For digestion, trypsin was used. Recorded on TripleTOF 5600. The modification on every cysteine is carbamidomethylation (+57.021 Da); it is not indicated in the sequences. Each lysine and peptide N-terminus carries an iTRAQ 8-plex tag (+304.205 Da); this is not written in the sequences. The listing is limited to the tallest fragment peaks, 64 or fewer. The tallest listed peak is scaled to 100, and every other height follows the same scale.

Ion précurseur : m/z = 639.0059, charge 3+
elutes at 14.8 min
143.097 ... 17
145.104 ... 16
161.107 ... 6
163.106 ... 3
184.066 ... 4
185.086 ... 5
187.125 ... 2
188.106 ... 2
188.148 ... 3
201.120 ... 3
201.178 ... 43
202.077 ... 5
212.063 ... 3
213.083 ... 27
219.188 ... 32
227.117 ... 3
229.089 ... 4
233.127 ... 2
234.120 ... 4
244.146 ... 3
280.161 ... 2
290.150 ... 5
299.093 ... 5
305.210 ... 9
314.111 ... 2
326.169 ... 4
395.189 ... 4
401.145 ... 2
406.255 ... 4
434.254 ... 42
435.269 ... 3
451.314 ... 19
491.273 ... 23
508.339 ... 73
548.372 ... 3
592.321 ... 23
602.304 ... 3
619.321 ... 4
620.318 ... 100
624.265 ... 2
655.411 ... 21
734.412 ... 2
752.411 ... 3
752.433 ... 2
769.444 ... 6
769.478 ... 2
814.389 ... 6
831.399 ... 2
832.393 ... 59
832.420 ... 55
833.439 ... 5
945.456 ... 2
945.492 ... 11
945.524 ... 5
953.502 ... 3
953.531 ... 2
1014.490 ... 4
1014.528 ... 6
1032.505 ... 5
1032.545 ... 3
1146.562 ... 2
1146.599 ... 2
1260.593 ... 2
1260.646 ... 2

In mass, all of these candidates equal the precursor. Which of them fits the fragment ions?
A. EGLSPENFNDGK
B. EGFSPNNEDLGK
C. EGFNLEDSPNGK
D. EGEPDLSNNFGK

Candidate D. b and y ions matched: 4 for A, 4 for B, 4 for C and 12 for D.

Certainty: 0.99
Interpreted peaks:
  201.120 int. LS
  305.210 tag ion
  326.169 int. PDL
  406.255 a1
  434.254 b1
  451.314 y1
  491.273 b2
  508.339 y2
  592.321 a3
  602.304 b3-H2O
  620.318 b3
  655.411 y3
  752.433 y4-NH3
  769.444 y4
  814.389 b5-H2O
  832.393 b5
  945.492 b6
  953.502 y6-NH3
  1014.490 b7-H2O
  1032.505 b7
  1146.562 b8
  1260.593 b9